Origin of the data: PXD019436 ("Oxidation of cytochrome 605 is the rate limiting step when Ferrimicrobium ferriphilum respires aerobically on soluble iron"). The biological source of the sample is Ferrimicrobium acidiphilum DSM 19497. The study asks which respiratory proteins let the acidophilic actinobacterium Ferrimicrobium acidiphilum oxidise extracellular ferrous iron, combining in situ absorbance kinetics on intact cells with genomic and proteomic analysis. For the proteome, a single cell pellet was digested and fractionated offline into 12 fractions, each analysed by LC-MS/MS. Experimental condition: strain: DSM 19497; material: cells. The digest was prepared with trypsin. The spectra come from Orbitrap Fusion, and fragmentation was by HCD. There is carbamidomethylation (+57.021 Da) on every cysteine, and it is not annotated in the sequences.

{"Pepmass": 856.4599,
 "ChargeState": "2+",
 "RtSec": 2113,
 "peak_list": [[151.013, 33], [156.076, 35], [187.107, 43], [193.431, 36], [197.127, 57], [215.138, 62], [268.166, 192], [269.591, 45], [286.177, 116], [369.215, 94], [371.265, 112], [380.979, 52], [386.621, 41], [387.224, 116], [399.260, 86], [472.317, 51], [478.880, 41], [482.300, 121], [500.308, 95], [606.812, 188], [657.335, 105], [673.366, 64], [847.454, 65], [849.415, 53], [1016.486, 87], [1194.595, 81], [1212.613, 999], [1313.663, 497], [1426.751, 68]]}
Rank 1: LTAITPVEDTTLTLSH - 0.90
Share of listed intensity explained: 86%; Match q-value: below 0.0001; From protein: Uncharacterized protein (FEAC_25880, A0A0D8FQY1); Protein positions: 273-288; Organism: Ferrimicrobium acidiphilum; Termini: one end was not made by the enzyme; Order taken from the database: L1-T2, P6-V7, E8-S15
Marked peaks: 156.076: y1, 197.127: b2-H2O, 215.138: b2, 268.166: b3-H2O, 286.177: b3, 371.265: a4, 387.224: internal TAIT, 399.260: b4, 472.317: a5, 482.300: b5-H2O, 500.308: b5, 606.812: y11(2+), 657.335: y12(2+), 847.454: prec-H2O(2+), 1016.486: y9, 1194.595: y11-H2O, 1212.613: y11, 1313.663: y12, 1426.751: y13